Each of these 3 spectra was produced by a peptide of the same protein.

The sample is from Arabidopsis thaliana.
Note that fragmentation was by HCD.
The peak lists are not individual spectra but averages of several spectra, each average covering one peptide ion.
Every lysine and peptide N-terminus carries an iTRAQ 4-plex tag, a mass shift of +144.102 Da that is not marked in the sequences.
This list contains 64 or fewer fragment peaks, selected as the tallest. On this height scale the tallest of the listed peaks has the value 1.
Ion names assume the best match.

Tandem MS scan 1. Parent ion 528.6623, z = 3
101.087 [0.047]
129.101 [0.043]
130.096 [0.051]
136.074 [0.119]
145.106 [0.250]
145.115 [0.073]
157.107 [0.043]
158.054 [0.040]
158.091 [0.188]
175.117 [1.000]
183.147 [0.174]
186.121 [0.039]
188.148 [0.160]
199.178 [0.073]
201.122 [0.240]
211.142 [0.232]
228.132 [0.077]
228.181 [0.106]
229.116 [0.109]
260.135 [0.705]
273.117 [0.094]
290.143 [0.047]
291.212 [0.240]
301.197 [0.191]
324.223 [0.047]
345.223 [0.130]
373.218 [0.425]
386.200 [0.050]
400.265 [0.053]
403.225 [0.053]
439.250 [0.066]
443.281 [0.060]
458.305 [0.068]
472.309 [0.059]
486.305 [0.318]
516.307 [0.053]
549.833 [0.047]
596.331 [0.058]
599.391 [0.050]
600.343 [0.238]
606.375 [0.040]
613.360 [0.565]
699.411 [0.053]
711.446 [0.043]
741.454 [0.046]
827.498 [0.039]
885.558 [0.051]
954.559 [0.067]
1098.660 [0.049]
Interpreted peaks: [(175.12, "y1"), (290.14, "y2"), (403.23, "y3"), (516.31, "y4"), (613.36, "y5"), (885.56, "y6"), (443.28, "y6^2"), (1098.66, "y8"), (549.83, "y8^2"), (606.38, "y9^2"), (260.14, "b1"), (373.22, "b2"), (486.31, "b3"), (600.34, "b4"), (699.41, "b5"), (157.11, "y1-18"), (158.09, "y1-17"), (273.12, "y2-17"), (386.20, "y3-17"), (596.33, "y5-17"), (345.22, "a2"), (458.31, "a3"), (183.15, "PL-28 internal"), (201.12, "ID-28 internal"), (211.14, "PL internal"), (228.13, "IN internal"), (229.12, "ID internal"), (324.22, "PLI internal"), (439.25, "PLID internal"), (599.39, "INVK internal"), (145.11, "cleaved tag")]
Candidate: DIINVKPLIDR
Estimated confidence: 99%
Other contenders: n/a

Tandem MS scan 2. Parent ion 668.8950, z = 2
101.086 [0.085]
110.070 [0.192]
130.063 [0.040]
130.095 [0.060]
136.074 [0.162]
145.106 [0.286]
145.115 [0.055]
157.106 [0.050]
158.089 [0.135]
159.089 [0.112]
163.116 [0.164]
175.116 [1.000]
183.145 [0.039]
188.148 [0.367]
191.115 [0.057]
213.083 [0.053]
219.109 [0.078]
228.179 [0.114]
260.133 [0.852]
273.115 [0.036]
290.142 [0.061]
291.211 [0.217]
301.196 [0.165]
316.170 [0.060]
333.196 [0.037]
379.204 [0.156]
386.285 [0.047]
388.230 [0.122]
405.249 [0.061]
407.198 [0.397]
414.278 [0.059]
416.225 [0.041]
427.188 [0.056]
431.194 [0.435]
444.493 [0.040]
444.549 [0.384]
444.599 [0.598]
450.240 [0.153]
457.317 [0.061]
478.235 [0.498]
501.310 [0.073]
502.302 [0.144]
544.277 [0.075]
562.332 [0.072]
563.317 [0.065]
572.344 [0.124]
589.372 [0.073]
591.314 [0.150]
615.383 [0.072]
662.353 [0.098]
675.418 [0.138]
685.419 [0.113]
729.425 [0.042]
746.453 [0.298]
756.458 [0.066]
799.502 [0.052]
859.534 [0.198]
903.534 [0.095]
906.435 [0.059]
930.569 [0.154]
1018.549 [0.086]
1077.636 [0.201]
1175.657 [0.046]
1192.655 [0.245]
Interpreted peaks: [(175.12, "y1"), (290.14, "y2"), (562.33, "y3"), (675.42, "y4"), (746.45, "y5"), (859.53, "y6"), (930.57, "y7"), (1077.64, "y8"), (260.13, "b1"), (407.20, "b2"), (478.24, "b3"), (591.31, "b4"), (662.35, "b5"), (157.11, "y1-18"), (158.09, "y1-17"), (273.12, "y2-17"), (729.43, "y5-17"), (379.20, "a2"), (450.24, "a3"), (563.32, "a4"), (191.12, "FA-28 internal"), (219.11, "FA internal"), (386.29, "LK internal"), (388.23, "KD internal"), (457.32, "ALK internal"), (501.31, "LKD internal"), (572.34, "ALKD internal"), (145.11, "cleaved tag")]
Candidate: DFALALKDR
Estimated confidence: 99%
Other contenders: n/a

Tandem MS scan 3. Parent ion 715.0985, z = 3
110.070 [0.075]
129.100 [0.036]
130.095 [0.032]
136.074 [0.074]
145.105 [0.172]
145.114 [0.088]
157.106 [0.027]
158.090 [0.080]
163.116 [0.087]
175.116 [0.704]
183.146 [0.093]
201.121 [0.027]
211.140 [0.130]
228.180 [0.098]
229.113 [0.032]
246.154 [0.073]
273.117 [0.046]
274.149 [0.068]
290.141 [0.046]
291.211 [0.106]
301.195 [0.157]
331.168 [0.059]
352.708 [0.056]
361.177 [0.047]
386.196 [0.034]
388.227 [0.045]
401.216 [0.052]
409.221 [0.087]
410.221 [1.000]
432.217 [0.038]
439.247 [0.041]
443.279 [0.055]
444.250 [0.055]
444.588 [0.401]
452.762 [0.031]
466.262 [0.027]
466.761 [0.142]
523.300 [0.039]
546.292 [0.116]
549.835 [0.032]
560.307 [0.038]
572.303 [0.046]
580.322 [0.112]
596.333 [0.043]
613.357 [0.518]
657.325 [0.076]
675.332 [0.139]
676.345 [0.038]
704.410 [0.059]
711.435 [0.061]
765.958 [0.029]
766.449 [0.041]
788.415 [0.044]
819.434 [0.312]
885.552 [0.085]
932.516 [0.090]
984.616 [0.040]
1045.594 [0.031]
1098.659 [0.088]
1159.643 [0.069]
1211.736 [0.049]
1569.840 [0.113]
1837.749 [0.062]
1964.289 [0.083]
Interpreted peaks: [(175.12, "y1"), (290.14, "y2"), (613.36, "y5"), (885.55, "y6"), (443.28, "y6^2"), (984.62, "y7"), (1098.66, "y8"), (549.84, "y8^2"), (1211.74, "y9"), (274.15, "b1"), (361.18, "b2"), (432.22, "b3"), (704.41, "b4"), (352.71, "b4^2"), (819.43, "b5"), (410.22, "b5^2"), (932.52, "b6"), (466.76, "b6^2"), (1045.59, "b7"), (523.30, "b7^2"), (1159.64, "b8"), (580.32, "b8^2"), (765.96, "b10^2"), (157.11, "y1-18"), (158.09, "y1-17"), (273.12, "y2-17"), (386.20, "y3-17"), (596.33, "y5-17"), (401.22, "b5-18^2"), (246.15, "a1"), (183.15, "PL-28 internal"), (201.12, "DI-28 internal"), (211.14, "PL internal"), (229.11, "DI internal"), (388.23, "KD internal"), (439.25, "PLID internal"), (546.29, "SAKD internal"), (145.11, "cleaved tag"), (766.45, "b10^2 iso1")]
Candidate: ESAKDIINVKPLIDR
Estimated confidence: 99%
Other contenders: n/a

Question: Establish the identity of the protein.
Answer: Oxygen-evolving enhancer protein 3-1, chloroplastic (PSBQ1, Q9XFT3).

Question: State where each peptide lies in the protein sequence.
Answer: DFALALKDR (104-112), ESAKDIINVKPLIDR (129-143), DIINVKPLIDR (133-143).

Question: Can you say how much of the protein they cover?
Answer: covered=24; length=224 residues; coverage=11%